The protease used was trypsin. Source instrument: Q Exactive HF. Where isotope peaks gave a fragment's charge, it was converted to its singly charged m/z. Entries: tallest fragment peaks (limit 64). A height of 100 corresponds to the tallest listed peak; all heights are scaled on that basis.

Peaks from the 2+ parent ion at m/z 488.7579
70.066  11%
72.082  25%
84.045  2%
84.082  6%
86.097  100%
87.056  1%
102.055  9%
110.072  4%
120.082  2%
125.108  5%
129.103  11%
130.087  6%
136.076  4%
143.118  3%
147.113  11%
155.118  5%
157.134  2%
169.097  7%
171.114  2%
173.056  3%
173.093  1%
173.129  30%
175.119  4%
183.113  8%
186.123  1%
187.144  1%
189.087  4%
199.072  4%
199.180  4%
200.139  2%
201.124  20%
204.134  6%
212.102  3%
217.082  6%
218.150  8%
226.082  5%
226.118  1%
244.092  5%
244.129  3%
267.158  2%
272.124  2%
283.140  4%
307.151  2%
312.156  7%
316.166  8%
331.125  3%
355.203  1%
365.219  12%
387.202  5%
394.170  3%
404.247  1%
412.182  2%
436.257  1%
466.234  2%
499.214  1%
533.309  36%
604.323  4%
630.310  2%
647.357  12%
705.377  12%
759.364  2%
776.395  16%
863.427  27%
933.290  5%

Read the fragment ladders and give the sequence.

The precursor sits at m/z 488.7579 with charge 2+, so the neutral mass is 975.501 Da.

Beginning at water plus a proton (19.018), read the y ions from the C-terminus:
y1 147.113: +128.095 = K
y2 218.150: +71.037 = A
y3 365.219: +147.069 = F
y4 436.257: +71.038 = A
y5 533.309: +97.052 = P
y6 647.357: +114.048 = N
y7 776.395: +129.038 = E
y8 863.427: +87.032 = S
From the final y ion to the whole peptide (MH+): 113.08 = L/I

b series, read from the N-terminus, starting from a proton (1.007):
b2 201.124: +200.117 = perhaps L/I + S, or T + V (order unknown)
b? 759.364: +558.240 = a stretch that the mass alone does not identify
The whole peptide (MH+ - H2O) lies 199.13 above the last b ion, matching perhaps A + K (order unknown)

Spectrum assigned to LSENPAFAK (calc. 975.503 Da). Telling L from I takes more than these masses.

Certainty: near certain
Marked peaks: Imm-L/I at 86.097, y5 at 533.309, a2 at 173.129, y8 at 863.427, b2 at 201.124, y7 at 776.395, y3 at 365.219, y6 at 647.357, y1 at 147.113, y1-H2O at 129.103, Imm-P at 70.066, Imm-E at 102.055, b2-H2O at 183.113, internal-PAF at 316.166, y2 at 218.150, internal-PA at 169.097, b3-H2O at 312.156, Imm-K-NH3 at 84.082, y1-NH3 at 130.087, internal-SE at 217.082, internal-PAFA at 387.202, internal-EN at 244.092, internal-EN-H2O at 226.082, internal-SE-H2O at 199.072, internal-SE-CO at 189.087, internal-NPA at 283.140, internal-NP at 212.102, internal-SEN at 331.125, internal-ENPA at 412.182, y5 2+ at 267.158, Imm-E-H2O at 84.045, Imm-F at 120.082, b7 at 759.364, y2-H2O at 200.139, y4 at 436.257, Imm-N at 87.056